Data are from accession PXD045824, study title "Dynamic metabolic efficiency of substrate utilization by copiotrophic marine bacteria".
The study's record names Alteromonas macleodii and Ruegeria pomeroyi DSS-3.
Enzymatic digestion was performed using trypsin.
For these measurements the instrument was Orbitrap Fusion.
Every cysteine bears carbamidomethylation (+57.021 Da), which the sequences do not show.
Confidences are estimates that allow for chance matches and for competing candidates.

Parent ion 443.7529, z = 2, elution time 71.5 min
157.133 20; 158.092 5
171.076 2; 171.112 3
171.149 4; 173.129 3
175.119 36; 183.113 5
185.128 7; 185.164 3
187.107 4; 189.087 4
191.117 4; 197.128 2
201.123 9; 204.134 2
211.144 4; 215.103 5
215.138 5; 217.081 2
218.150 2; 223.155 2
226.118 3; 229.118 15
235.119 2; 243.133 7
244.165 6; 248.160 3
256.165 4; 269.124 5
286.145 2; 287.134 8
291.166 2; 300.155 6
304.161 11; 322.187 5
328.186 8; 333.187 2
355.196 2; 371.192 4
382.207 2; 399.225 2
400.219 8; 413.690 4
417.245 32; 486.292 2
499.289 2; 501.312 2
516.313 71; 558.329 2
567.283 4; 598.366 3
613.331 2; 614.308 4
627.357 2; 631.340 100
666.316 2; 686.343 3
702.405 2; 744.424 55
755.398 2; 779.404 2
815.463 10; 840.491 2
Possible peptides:
#1 AALDVLER - firm, 99%
Mods: none
Calculated mass: 885.4920 Da
Bond coverage: 7 of 7
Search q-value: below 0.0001
Protein: Peptidase, M48 family (SPO2590, Q5LQA3)
Protein positions: 361-368
Measured neutral mass: 885.491 Da
Peak identities:
mz,ion
631.340,y5
516.313,y4
744.424,y6
175.119,y1
417.245,y3
157.133,int(AL-CO)
229.118,int(LD)
304.161,y2
815.463,y7
201.123,int(LD-CO)
287.134,y2-NH3
328.186,int(LDV)
400.219,y3-NH3
185.128,int(AL)
243.133,int(LE)
300.155,int(ALD)
158.092,y1-NH3
215.103,int(DV)
215.138,int(LE-CO)
371.192,b4
256.165,b3
187.107,int(DV-CO)
614.308,y5-NH3
499.289,y4-NH3
613.331,y5-H2O
399.225,y7-H2O(2+)